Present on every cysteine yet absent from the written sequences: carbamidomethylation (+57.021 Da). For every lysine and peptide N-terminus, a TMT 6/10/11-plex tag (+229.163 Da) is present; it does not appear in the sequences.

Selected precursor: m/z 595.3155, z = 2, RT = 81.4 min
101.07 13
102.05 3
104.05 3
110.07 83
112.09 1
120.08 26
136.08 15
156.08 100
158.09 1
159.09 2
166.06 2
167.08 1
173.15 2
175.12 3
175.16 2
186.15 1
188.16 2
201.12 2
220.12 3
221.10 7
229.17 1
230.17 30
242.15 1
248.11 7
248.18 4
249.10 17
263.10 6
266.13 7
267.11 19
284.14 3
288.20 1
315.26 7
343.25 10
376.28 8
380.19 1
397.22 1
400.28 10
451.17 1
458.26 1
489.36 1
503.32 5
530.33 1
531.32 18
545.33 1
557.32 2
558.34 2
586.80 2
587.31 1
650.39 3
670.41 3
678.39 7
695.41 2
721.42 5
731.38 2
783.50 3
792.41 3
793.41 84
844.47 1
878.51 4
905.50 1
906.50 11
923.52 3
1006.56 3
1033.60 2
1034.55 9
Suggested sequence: LGMFDIQH
Confidence in the match: 99%
Modifications: only the fixed ones | Formula: C51[13C]4H85N12[15N]O14S | Calculated monoisotopic mass: 1188.6164 Da | Precursor mass error: +0.0 ppm | Share of listed intensity explained: 81% | Bond coverage: 7 of 7 | Observed mass: 1188.616 Da | Cleavage: one end was not made by the enzyme
Fragment assignments:
- 156.08: y1
- 793.41: b5
- 110.07: imm. H
- 230.17: intact tag
- 120.08: imm. F
- 267.11: y2-NH3
- 531.32: b3
- 101.07: imm. Q
- 906.50: b6
- 343.25: b1
- 400.28: b2
- 1034.55: b7
- 248.11: y4-NH3++
- 678.39: b4
- 266.13: y2-H2O
- 315.26: a1
- 263.10: FD internal
- 503.32: a3
- 878.51: a6
- 650.39: a4
- 1006.56: a7
- 284.14: y2
- 104.05: imm. M
- 586.80: precursor-NH3++
- 397.22: y3
- 242.15: IQ internal
- 451.17: GMFD internal
- 380.19: y3-NH3

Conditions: The sample originates from Canis lupus. The sample: material: serum. Protein cleavage by trypsin. Data acquired on Q Exactive.